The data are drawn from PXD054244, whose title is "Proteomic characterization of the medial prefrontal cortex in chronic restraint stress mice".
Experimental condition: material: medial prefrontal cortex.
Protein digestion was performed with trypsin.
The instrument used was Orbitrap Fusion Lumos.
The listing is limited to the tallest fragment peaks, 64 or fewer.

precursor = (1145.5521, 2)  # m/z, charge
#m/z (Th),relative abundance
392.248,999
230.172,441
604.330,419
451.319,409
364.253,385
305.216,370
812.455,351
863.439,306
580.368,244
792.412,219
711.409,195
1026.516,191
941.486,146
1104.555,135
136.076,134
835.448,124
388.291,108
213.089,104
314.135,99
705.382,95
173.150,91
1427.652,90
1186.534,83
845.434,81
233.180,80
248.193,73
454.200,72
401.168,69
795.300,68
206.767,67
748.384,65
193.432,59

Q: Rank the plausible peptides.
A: (tmtpro)-SPDTSAYC(cam)YETMEK(tmtpro) (confidence 0.99)

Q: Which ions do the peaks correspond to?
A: 136.08 [imm Y], 213.09 [int PD], 305.22 [intact tag], 314.14 [int PDT], 364.25 [a1], 392.25 [b1], 401.17 [int PDTS], 451.32 [y1], 580.37 [y2], 604.33 [b3], 705.38 [b4], 711.41 [y3], 792.41 [b5], 812.46 [y4], 835.45 [a6], 845.43 [b6-H2O], 863.44 [b6], 941.49 [y5], 1026.52 [b7], 1104.56 [y6], 1186.53 [b8], 1427.65 [y8]

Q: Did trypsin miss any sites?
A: None present.